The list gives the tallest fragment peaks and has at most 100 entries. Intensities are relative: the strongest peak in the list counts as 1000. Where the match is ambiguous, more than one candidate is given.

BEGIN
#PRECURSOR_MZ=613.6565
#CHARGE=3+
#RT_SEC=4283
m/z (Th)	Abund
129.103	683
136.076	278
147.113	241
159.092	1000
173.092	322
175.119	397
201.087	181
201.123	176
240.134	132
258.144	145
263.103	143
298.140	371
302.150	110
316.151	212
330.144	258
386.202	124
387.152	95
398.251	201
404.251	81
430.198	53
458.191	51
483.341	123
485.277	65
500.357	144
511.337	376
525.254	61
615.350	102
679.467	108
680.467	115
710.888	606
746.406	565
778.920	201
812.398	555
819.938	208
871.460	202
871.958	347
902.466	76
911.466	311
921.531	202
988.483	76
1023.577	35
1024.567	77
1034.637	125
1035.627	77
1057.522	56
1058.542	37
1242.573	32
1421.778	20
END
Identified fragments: {"147.11": "y1", "404.25": "y3", "710.89": "y12²⁺", "746.41": "y13²⁺", "819.94": "y14²⁺", "201.09": "b2", "129.10": "y1-H2O", "258.14": "y2-H2O", "330.14": "b3-H2O", "173.09": "a2", "387.15": "int GDDV"}
Candidate: EAFAGDDVIKEFLKEK
ID confidence: fairly confident
Modifications: none | Calculated monoisotopic mass: 1837.9462 Da | Precursor error: +0.8 ppm | Matched intensity: 33% | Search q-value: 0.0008 | Organism: Mus musculus | Residues the ladder does not order: E1-A2, G5-L13, K14-E15

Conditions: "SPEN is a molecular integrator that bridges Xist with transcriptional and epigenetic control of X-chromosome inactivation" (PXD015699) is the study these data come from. Sample from Mus musculus. Recorded for this sample: material: nuclear extract; extract: GFP-trap immunoprecipitate. Protein cleavage by trypsin. Mass spectrometer: Q Exactive HF-X. Fragmentation method: HCD.